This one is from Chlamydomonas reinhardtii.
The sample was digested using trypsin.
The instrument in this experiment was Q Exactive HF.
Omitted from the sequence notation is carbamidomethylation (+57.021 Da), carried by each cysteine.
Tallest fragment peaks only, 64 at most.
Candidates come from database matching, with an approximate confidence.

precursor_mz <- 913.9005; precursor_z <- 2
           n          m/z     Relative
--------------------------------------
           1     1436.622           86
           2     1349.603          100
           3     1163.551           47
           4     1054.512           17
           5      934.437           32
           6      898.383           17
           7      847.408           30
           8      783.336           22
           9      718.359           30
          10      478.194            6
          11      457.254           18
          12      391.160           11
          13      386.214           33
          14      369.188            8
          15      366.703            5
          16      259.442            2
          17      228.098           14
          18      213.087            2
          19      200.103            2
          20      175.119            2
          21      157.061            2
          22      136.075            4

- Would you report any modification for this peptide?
  Yes, specifically formylation on the N-terminus.

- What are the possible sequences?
  [+27.9949]-QAYSGETQSEGGFAPNR
Chance of being right: 85%

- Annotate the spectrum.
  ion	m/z
Y immonium	136.075
b1	157.061
y1	175.119
a2	200.103
b2	228.098
y3-NH3	369.188
y3	386.214
b3	391.160
y4	457.254
b4	478.194
y7	718.359
y8	847.408
y9	934.437
y11	1163.551
y13	1349.603
y14	1436.622

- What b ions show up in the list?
  b1, b2, b3 and b4.

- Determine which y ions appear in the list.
  y1, y3, y4, y7, y8, y9, y11, y13 and y14.

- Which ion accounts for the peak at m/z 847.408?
  Peak m/z 847.408 -> y8: the last 8 residues (EGGFAPNR), charge 1+.